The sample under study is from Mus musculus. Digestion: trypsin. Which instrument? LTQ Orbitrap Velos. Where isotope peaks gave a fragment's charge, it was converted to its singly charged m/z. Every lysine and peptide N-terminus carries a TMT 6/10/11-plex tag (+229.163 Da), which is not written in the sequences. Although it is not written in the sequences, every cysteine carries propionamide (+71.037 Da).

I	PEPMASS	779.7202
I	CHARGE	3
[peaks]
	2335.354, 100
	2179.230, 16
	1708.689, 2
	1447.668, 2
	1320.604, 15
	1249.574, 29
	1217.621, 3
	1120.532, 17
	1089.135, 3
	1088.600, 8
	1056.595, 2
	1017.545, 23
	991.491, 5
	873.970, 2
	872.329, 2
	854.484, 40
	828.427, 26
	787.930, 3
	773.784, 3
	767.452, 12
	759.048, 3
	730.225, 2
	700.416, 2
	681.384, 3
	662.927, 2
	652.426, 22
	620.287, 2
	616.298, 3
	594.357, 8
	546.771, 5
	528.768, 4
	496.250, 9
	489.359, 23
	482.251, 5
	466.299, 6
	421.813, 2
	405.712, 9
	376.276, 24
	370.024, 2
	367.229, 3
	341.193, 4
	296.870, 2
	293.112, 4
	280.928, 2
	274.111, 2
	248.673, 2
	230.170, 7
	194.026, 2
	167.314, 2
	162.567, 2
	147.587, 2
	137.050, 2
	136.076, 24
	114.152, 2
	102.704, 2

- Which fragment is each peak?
  136.076,immonium Y
230.170,tag ion
293.112,int YE
341.193,b4^2
367.229,b1
376.276,y1
405.712,b5-H2O^2
466.299,b2
489.359,y2
496.250,b6^2
594.357,b3
652.426,y3
681.384,b4
767.452,y4
828.427,b5
854.484,y5
991.491,b6
1017.545,y6
1088.600,y7
1120.532,b7
1217.621,y8
1249.574,b8
1320.604,b9

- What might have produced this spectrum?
  HVQSM[Oxidation]YEEAYSDYLK
Confidence in the match: 99%

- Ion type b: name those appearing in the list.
  b1, b2, b3, b4, b5, b6, b7, b8 and b9.